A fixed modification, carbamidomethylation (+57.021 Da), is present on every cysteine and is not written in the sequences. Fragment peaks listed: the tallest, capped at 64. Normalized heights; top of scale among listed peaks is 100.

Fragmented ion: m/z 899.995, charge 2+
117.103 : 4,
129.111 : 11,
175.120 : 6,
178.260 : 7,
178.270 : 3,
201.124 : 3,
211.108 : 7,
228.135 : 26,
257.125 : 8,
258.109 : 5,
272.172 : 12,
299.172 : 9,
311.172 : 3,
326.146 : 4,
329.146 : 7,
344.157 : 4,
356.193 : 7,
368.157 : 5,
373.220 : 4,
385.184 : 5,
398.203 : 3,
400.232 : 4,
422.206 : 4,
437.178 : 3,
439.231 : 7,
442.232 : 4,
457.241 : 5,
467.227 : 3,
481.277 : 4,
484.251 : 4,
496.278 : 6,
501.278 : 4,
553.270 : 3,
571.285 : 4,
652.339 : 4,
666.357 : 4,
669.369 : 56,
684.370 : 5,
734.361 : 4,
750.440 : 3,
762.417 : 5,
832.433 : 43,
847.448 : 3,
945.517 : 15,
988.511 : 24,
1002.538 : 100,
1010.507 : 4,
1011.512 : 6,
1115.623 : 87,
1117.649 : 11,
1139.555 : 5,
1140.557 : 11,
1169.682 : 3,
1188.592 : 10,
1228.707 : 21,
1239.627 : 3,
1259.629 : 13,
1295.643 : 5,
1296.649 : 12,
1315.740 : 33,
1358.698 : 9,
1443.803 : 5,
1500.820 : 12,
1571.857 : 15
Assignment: VQAGQSIIGLYPATQPR, probability 99%
Mods: none; Formula: C80H131N23O24; Share of listed intensity explained: 70%; Bonds covered: 14 of 16; From protein: Hypothetical conserved protein (RHE_PC00045, Q2K191); Position in protein: 209-225; Observed mass: 1797.975 Da; Stretches of unproven order: V1-Q2, P12-A13
Interpreted peaks: y1 (175.120) | internal SI (201.124) | b2-NH3 (211.108) | b2 (228.135) | internal QAG (257.125) | y2 (272.172) | b3 (299.172) | internal AGQS (344.157) | b4 (356.193) | internal QAGQ (385.184) | internal PATQ (398.203) | y3 (400.232) | b5-NH3 (467.227) | b5 (484.251) | y4 (501.278) | b6-H2O (553.270) | b6 (571.285) | y6-NH3 (652.339) | b7-H2O (666.357) | y6 (669.369) | b7 (684.370) | y7 (832.433) | y8 (945.517) | y9 (1002.538) | y10 (1115.623) | y11 (1228.707) | y12 (1315.740) | y13 (1443.803) | y14 (1500.820) | y15 (1571.857)

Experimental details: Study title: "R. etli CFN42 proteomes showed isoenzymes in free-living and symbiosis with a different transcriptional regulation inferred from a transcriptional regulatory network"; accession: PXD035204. The sample was sourced from Rhizobium etli CFN 42. Experimental condition: strain: CFN42; material: free-living cells; setting: free-living culture; time: 6 h growth; medium: minimal medium with ammonium chloride and succinate. Proteins were subjected to digestion with trypsin. Mass spectrometer: LTQ. Fragmentation method: HCD.